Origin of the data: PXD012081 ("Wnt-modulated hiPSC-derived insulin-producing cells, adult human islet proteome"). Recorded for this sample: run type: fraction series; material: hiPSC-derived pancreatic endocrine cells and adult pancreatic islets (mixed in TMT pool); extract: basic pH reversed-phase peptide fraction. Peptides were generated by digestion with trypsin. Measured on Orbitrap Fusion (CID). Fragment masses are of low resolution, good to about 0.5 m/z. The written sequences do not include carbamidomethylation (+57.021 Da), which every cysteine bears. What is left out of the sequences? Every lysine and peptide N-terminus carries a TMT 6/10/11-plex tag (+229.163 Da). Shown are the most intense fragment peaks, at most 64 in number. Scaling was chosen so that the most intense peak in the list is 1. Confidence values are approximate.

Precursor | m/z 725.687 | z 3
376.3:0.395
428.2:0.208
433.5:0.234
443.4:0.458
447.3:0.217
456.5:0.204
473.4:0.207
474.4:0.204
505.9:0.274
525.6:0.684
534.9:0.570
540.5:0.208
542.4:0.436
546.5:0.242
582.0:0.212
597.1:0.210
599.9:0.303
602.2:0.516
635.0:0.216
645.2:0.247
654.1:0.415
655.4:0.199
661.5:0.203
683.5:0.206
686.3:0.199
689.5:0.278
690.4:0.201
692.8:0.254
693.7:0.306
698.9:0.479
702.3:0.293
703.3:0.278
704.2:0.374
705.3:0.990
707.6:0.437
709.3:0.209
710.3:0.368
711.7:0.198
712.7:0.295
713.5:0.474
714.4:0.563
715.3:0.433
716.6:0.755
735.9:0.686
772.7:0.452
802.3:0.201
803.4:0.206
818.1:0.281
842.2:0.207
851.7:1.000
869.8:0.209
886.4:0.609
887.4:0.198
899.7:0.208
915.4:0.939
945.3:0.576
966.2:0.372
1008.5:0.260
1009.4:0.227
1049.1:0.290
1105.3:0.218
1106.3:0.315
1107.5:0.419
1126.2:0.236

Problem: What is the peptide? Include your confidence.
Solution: PFQLGNYCNFYVMHR
Certainty: confident, 99%

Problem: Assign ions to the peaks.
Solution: y8(3+) at 376.3, y3 at 443.4, b7(2+) or y12(3+) at 525.6, y4 at 542.4, b3 at 602.2, y9(2+) at 645.2, y10(2+) at 702.3, y5 at 705.3, b10(2+) at 735.9, y13(2+) at 851.7, b6 at 886.4, b6+i at 887.4, y7 at 966.2

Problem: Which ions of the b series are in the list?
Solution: b3, b6 and b10.

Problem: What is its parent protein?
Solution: Cell division cycle and apoptosis regulator protein 1 (CCAR1, Q8IX12), residues 410 to 424.

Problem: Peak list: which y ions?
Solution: y3, y4, y5, y7, y8, y9, y10 and y13.